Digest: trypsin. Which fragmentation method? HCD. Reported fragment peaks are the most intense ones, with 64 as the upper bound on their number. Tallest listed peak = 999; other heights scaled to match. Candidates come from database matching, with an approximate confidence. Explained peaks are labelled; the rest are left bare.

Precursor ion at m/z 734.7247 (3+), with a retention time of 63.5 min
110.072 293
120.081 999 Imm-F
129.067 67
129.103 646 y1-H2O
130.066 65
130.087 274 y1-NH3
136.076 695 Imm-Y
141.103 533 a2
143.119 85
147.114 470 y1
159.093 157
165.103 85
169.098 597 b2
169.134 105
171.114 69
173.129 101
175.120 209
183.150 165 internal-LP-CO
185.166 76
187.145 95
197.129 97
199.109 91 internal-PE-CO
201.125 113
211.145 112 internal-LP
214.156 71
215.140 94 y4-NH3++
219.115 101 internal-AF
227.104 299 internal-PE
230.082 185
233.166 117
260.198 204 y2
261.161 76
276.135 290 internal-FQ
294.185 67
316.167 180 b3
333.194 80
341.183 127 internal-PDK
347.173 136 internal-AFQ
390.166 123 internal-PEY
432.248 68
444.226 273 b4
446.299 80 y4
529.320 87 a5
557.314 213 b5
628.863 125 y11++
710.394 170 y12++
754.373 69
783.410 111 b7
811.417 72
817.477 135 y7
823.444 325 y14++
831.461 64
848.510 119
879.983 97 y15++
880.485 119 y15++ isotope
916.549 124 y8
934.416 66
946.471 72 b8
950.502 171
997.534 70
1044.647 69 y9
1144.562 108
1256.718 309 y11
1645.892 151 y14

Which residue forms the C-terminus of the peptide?
Lysine, K.

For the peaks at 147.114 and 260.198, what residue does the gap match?
The two peaks differ by 113.084; this matches leucine or isoleucine (L/I), residue mass 113.084.

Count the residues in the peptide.
It contains 19 residues.

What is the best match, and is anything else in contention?
PAFQLPEYPDKVELESVLK (prob. 0.99)